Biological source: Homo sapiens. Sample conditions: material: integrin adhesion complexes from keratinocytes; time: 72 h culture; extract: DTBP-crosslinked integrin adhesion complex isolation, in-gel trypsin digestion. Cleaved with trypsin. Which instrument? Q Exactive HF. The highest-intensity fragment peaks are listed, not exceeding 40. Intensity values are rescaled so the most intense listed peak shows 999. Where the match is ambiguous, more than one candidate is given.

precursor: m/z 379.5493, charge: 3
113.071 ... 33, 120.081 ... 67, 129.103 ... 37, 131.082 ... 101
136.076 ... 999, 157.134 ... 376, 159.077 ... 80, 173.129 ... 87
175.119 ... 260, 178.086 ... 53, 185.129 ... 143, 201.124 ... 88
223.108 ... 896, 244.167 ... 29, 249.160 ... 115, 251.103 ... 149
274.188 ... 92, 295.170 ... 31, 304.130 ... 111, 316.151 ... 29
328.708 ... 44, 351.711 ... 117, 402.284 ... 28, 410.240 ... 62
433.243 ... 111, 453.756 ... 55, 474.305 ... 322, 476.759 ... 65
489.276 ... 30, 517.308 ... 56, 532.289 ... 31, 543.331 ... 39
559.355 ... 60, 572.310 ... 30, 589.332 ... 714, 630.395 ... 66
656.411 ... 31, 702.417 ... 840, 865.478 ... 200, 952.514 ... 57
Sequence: VTAYKAVQEK (85%)
Formula: C51H85N13O16
Precursor error: +2.1 ppm
Matched intensity: 37%
Cleavages seen: 3 of 9
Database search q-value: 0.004
From protein: Thyroid hormone receptor-associated protein 3 (THRAP3, Q9Y2W1)
Residues: 523-532
Ions assigned: 702.417 -> y6, 351.711 -> y6++, 865.478 -> y7, 433.243 -> y7++, 201.124 -> b2, 129.103 -> y1-H2O, 173.129 -> a2, 244.167 -> a3, 136.076 -> Y immonium